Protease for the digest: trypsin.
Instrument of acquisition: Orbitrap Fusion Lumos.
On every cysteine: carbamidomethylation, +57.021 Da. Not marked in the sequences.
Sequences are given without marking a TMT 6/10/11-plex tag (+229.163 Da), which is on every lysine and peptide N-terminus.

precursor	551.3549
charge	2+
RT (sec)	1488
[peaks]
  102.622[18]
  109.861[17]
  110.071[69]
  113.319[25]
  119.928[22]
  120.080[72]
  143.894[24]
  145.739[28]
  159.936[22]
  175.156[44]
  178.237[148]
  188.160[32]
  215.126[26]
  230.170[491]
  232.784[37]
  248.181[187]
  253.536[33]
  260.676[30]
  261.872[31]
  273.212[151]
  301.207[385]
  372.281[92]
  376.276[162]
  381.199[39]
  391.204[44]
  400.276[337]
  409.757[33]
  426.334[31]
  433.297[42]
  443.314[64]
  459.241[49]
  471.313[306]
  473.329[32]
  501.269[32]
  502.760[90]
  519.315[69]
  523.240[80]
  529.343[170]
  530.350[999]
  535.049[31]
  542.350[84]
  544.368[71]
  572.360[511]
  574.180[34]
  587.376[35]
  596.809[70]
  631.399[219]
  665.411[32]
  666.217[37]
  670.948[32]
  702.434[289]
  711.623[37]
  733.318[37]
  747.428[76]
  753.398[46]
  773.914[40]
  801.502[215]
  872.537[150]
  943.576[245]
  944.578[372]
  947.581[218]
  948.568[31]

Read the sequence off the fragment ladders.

The 2+ precursor ion, m/z 551.3549, has neutral mass 1100.695 Da.

y series, read from the C-terminus, beginning at water plus a proton (19.018):
y1 376.276: +357.258 = K(+229.16)
y2 433.297: +57.021 = G
y3 530.350: +97.053 = P
y4 631.399: +101.049 = T
y5 702.434: +71.035 = A
y6 801.502: +99.068 = V
The whole peptide (MH+) lies 300.20 above the last y ion, matching A with the terminal +229.16

b series, N-terminal end first, starting from the mass of a proton (1.007):
b1 301.207: +300.200 = A with the terminal +229.16
b2 400.276: +99.069 = V
b3 471.313: +71.037 = A
b4 572.360: +101.047 = T
(MH+ - H2O) less the final b ion: 511.33 = an unread stretch

Spectrum assigned to AVATPGK (calc. 1100.696 Da).

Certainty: 99%
Peak assignments: 230.170 [tag ion], 273.212 [a1], 301.207 [b1], 372.281 [a2], 376.276 [y1], 400.276 [b2], 433.297 [y2], 443.314 [a3], 471.313 [b3], 530.350 [y3], 542.350 [parent-H2O(2+)], 544.368 [a4], 572.360 [b4], 631.399 [y4], 702.434 [y5], 801.502 [y6]